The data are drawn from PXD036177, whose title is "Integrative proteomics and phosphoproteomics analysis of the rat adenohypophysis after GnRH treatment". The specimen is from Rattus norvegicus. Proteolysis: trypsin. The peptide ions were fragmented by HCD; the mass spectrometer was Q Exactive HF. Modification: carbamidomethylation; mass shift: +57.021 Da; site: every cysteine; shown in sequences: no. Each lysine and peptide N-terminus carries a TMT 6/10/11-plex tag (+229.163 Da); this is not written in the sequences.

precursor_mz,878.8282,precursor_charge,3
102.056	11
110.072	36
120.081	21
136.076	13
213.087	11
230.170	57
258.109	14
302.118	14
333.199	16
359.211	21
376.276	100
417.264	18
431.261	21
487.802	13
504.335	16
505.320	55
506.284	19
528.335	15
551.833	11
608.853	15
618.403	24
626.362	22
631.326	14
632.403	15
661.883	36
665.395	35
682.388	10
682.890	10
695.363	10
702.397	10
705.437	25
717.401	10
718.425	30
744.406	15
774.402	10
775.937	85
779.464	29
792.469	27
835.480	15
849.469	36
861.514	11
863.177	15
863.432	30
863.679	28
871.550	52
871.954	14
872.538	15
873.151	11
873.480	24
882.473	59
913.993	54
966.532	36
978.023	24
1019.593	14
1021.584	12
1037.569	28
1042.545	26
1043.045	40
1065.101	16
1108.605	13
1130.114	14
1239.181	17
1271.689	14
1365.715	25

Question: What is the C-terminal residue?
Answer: Lysine (K)

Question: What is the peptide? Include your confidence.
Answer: NLAHPVIQNFSYEIFQQK (confidence 0.90)

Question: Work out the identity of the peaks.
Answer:
Imm-E	102.056
Imm-H	110.072
Imm-F	120.081
Imm-Y	136.076
intact tag	230.170
b4++	333.199
y1	376.276
b6++	431.261
b7++	487.802
y2	504.335
b3	528.335
b8++	551.833
b9++	608.853
b4	665.395
b10++	682.388
b10++ M+1	682.890
y4	779.464
b6	861.514
b13++	871.954
precursor-NH3+++	873.151
precursor-NH3+++ M+1	873.480
y6	1021.584
y8	1271.689
Apparently also in the isolation window: EKLCYVALDFEQEM(+15.99)ATAASSSSLEK [z=4] - y2 505.320, y3 618.403, y4 705.437, y5 792.469, y7 966.532, y8 1037.569, y9 1108.605